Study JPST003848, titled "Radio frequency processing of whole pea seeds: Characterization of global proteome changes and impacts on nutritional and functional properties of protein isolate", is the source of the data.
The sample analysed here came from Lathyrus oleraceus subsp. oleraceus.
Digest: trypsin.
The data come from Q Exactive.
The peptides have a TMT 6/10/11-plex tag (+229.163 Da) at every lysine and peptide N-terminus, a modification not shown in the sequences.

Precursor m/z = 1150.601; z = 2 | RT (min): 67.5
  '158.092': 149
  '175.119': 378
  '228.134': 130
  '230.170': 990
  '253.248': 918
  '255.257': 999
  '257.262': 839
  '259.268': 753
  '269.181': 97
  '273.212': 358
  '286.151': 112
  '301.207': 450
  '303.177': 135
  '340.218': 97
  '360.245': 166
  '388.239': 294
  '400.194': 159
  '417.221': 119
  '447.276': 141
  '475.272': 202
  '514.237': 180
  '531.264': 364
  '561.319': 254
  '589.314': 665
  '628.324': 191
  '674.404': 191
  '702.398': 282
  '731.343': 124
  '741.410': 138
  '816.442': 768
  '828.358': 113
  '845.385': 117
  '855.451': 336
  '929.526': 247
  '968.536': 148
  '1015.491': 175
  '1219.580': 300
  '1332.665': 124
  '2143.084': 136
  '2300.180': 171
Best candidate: ASSNLH(+15.99)LLGFGINAENNQR (strong)
Chemical formula: C95[13C]4H159N30[15N]O32
Intensity explained: 59%
Backbone bonds with an ion: 15 of 18
From protein: Cupin type-1 domain-containing protein (KIW84_056028, A0A9D4X1R0)
Precursor neutral mass: 2299.187 Da
Residues the ladder does not order: G9-F10, G11-I12, A14-E15
Peak assignments:
  '158.092': 149 <y(1)-17>
  '175.119': 378 <y(1)>
  '228.134': 130 <internal-NL>
  '230.170': 990 <cleaved tag>
  '253.248': 918 <unknown>
  '255.257': 999 <unknown>
  '257.262': 839 <unknown>
  '259.268': 753 <unknown>
  '269.181': 97 <unknown>
  '273.212': 358 <a(1)>
  '286.151': 112 <y(2)-17>
  '301.207': 450 <b(1)>
  '303.177': 135 <y(2)>
  '340.218': 97 <unknown>
  '360.245': 166 <a(2)>
  '388.239': 294 <b(2)>
  '400.194': 159 <y(3)-17>
  '417.221': 119 <y(3)>
  '447.276': 141 <a(3)>
  '475.272': 202 <b(3)>
  '514.237': 180 <y(4)-17>
  '531.264': 364 <y(4)>
  '561.319': 254 <a(4)>
  '589.314': 665 <b(4)>
  '628.324': 191 <unknown>
  '674.404': 191 <a(5)>
  '702.398': 282 <b(5)>
  '731.343': 124 <y(6)>
  '741.410': 138 <unknown>
  '816.442': 768 <unknown>
  '828.358': 113 <y(7)-17>
  '845.385': 117 <y(7)>
  '855.451': 336 <b(6)>
  '929.526': 247 <unknown>
  '968.536': 148 <b(7)>
  '1015.491': 175 <y(9)>
  '1219.580': 300 <y(11)>
  '1332.665': 124 <y(12)>
  '2143.084': 136 <unknown>
  '2300.180': 171 <p>